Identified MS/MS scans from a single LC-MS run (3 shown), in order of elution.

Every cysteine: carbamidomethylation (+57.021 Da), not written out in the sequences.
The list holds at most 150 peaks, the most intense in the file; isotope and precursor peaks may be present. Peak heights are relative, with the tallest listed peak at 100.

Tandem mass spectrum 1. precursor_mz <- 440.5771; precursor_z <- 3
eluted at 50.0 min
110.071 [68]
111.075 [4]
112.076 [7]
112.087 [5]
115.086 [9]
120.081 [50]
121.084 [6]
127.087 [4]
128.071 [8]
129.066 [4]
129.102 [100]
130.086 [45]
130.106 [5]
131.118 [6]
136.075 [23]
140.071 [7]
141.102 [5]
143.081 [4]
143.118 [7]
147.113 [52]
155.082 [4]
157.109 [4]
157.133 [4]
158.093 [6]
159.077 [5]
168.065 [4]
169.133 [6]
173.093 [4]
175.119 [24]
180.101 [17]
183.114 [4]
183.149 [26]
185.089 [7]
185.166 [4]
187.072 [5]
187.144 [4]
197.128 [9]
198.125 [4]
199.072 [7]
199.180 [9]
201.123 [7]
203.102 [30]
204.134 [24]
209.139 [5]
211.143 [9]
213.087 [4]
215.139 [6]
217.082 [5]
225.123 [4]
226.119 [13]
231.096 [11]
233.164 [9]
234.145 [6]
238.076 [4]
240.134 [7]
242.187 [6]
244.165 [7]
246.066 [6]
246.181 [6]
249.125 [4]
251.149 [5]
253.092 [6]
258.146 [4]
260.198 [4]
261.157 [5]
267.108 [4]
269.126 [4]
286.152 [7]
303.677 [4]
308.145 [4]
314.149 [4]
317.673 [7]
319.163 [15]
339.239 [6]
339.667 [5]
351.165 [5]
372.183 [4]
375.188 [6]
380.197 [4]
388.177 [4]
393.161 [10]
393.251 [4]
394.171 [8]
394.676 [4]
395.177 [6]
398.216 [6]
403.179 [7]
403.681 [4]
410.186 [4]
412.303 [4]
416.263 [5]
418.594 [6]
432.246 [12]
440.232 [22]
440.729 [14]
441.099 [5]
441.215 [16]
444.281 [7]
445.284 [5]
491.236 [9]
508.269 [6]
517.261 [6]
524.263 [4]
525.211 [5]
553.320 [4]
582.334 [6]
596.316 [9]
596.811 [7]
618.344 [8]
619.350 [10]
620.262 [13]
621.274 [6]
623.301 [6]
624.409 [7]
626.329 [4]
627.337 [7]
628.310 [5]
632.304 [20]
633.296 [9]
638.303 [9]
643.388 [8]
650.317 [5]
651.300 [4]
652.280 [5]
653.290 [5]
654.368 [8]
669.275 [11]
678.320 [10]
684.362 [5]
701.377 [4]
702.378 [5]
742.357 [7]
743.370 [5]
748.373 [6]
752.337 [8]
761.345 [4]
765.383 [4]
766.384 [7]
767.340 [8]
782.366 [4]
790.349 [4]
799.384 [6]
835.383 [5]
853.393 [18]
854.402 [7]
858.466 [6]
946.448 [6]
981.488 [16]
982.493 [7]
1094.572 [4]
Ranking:
- KPLKTEDDFVK (0.99)
Mods: none
Monoisotopic mass: 1318.7133 Da
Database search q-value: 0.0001
Protein match: Ribosomal RNA processing protein 1 homolog B (Rrp1b, Q91YK2)
Taxon: Mus musculus
Order taken from the database: T5-E6
Marked peaks: 147.113 -> y_1, 246.181 -> y_2, 393.251 -> y_3, 197.128 -> y_3^2+, 623.301 -> y_5, 853.393 -> y_7, 981.488 -> y_8, 1094.572 -> y_9, 596.316 -> y_10^2+, 339.239 -> b_3, 129.102 -> y_1-18, 130.086 -> y_1-17, 835.383 -> y_7-18, 398.216 -> b_7-17^2+, 120.081 -> imm F, 121.084 -> imm F isotope, 130.106 -> y_1-18 isotope, 854.402 -> y_7 isotope, 982.493 -> y_8 isotope

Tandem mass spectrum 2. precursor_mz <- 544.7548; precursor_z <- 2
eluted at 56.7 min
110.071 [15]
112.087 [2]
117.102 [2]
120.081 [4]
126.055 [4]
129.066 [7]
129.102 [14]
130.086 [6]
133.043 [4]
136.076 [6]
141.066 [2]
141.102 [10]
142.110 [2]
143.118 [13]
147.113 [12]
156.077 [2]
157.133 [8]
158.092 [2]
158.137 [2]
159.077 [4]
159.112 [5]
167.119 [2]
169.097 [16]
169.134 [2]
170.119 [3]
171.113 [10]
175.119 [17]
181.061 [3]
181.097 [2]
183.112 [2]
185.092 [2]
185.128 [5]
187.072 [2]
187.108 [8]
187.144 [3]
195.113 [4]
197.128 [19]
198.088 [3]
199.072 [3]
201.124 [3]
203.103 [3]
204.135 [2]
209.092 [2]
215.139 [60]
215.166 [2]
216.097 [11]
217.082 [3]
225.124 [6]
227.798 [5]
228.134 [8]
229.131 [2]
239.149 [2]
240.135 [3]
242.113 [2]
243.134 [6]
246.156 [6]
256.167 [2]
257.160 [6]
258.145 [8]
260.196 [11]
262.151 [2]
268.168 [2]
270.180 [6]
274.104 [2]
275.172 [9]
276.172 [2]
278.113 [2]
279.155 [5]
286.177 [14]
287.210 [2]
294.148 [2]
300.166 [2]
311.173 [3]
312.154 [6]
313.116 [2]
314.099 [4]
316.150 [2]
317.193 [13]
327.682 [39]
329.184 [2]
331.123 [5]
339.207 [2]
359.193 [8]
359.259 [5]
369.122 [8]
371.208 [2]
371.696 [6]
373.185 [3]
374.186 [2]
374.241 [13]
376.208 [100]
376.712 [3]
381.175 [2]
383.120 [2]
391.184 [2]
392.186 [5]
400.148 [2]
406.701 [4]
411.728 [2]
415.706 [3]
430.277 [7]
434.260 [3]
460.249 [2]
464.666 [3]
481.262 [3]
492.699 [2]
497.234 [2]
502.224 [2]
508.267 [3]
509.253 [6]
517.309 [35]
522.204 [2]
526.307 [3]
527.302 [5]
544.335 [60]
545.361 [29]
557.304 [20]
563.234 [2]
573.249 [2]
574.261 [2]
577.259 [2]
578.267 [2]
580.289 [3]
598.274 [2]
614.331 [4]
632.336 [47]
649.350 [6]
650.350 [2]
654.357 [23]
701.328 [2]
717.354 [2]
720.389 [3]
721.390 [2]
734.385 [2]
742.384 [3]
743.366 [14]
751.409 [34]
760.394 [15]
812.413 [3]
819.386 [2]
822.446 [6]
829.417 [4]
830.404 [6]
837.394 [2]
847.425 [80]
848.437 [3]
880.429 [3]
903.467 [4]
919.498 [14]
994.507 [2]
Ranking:
- [Gln->pyro-Glu]-QPCASQSSLK (0.90)
Mods: cyclisation to pyroglutamate on the N-terminus
Monoisotopic mass: 1087.4968 Da
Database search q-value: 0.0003
Protein match: Regulator of nonsense transcripts 1 (Upf1, Q9EPU0)
Taxon: Mus musculus
Order taken from the database: Q1-P2, S5-Q6
Marked peaks: 147.113 -> y_1, 260.196 -> y_2, 434.260 -> y_4, 649.350 -> y_6, 720.389 -> y_7, 209.092 -> b_2, 369.122 -> b_3, 129.102 -> y_1-18, 130.086 -> y_1-17, 181.097 -> a_2, 133.043 -> imm C(cam), 650.350 -> y_6 isotope, 721.390 -> y_7 isotope

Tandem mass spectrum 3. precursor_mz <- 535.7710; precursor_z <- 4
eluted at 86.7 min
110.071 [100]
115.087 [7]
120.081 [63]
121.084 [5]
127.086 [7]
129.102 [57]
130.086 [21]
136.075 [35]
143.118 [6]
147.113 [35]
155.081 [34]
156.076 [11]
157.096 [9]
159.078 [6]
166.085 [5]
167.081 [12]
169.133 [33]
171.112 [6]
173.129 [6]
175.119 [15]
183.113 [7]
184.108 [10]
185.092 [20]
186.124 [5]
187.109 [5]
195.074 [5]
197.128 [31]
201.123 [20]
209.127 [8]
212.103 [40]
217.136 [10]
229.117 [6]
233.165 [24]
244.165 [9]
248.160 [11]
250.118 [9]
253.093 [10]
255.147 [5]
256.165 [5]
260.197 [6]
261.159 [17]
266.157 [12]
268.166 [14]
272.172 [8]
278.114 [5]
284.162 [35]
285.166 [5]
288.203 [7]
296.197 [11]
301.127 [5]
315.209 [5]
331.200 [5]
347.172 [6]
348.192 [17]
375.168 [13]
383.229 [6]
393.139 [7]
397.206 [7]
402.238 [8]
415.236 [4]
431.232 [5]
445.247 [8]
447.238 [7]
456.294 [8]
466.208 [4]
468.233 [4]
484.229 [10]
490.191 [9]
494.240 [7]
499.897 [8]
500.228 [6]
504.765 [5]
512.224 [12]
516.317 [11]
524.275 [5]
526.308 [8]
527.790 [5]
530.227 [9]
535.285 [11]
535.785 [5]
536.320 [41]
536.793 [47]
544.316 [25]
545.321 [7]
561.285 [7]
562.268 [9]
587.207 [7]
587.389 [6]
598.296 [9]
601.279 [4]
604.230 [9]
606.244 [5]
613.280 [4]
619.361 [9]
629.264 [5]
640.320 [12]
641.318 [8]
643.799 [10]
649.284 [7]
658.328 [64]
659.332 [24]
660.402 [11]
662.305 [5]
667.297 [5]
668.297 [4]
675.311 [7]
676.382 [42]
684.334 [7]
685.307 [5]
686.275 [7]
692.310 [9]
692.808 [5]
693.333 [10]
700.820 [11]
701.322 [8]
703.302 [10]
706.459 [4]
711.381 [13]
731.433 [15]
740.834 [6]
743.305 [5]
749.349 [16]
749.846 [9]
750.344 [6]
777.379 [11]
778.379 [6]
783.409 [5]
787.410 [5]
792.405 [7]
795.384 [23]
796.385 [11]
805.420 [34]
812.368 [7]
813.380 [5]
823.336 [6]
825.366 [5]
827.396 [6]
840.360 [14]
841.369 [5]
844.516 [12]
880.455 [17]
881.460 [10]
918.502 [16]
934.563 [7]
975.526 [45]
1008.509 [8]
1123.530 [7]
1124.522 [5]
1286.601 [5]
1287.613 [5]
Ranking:
- FLSPVVPNYDNVHPNYHK (0.99)
Mods: none
Monoisotopic mass: 2139.0538 Da
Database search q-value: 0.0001
Protein match: Eukaryotic translation initiation factor 3 subunit L (Eif3l, Q8QZY1)
Taxon: Mus musculus
Order taken from the database: F1-L2, N11-V12, Y16-H17
Marked peaks: 147.113 -> y_1, 447.238 -> y_3, 561.285 -> y_4, 658.328 -> y_5, 795.384 -> y_6, 1008.509 -> y_8, 1123.530 -> y_9, 562.268 -> y_9^2+, 1286.601 -> y_10, 643.799 -> y_10^2+, 700.820 -> y_11^2+, 749.349 -> y_12^2+, 499.897 -> y_12^3+, 598.296 -> y_15^3+, 261.159 -> b_2, 348.192 -> b_3, 445.247 -> b_4, 544.316 -> b_5, 129.102 -> y_1-18, 130.086 -> y_1-17, 692.310 -> y_11-17^2+, 740.834 -> y_12-17^2+, 526.308 -> b_5-18, 233.165 -> a_2, 516.317 -> a_5, 284.162 -> SPV internal, 296.197 -> PVV internal, 375.168 -> PNY internal, 383.229 -> SPVV internal, 393.139 -> NYD internal, 490.191 -> PNYD internal, 512.224 -> HPNY internal, 703.302 -> PNYDNV internal, 110.071 -> imm H, 120.081 -> imm F, 136.075 -> imm Y, 121.084 -> imm F isotope, 285.166 -> SPV internal isotope, 500.228 -> y_12^3+ isotope, 545.321 -> b_5 isotope, 659.332 -> y_5 isotope, 692.808 -> y_11-17^2+ isotope, 701.322 -> y_11^2+ isotope, 749.846 -> y_12^2+ isotope, 750.344 -> y_12^2+ 2nd isotope, 796.385 -> y_6 isotope, 1287.613 -> y_10 isotope

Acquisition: This one is from Mus musculus. Digest: trypsin. These are HCD spectra acquired on Orbitrap Exploris 480.